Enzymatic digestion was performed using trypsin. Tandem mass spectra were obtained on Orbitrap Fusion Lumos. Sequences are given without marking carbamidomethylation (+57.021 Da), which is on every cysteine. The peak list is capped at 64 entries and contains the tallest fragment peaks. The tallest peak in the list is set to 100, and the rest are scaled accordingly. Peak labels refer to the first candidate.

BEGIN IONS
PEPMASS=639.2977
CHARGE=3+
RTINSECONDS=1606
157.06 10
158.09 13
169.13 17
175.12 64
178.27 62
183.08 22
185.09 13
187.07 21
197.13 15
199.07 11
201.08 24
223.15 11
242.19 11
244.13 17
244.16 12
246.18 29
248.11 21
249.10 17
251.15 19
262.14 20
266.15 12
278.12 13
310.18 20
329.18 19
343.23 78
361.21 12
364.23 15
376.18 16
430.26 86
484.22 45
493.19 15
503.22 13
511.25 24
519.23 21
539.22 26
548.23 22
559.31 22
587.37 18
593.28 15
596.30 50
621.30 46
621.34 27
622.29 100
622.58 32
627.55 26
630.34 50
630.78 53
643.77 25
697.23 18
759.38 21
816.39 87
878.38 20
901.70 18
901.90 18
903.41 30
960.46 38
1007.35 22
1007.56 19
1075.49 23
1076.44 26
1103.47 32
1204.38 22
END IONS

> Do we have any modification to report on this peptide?
Nope.

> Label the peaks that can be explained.
y2 at 246.18; y3 at 343.23; y4 at 430.26; y5 at 559.31; y6 at 630.34; y7 at 759.38; y8 at 816.39; y10 at 960.46; y11 at 1075.49; y17(2+) at 901.90; b2 at 242.19; b12(2+) at 643.77

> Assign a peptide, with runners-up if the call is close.
LKQHCSSDGSGEAESPVK (secure)

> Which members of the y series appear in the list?
y2, y3, y4, y5, y6, y7, y8, y10, y11 and y17.

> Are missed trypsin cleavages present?
missed=1; after K2.

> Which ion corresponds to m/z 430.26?
At m/z 430.26: y4, corresponding to the last 4 residues (SPVK), charge 1+.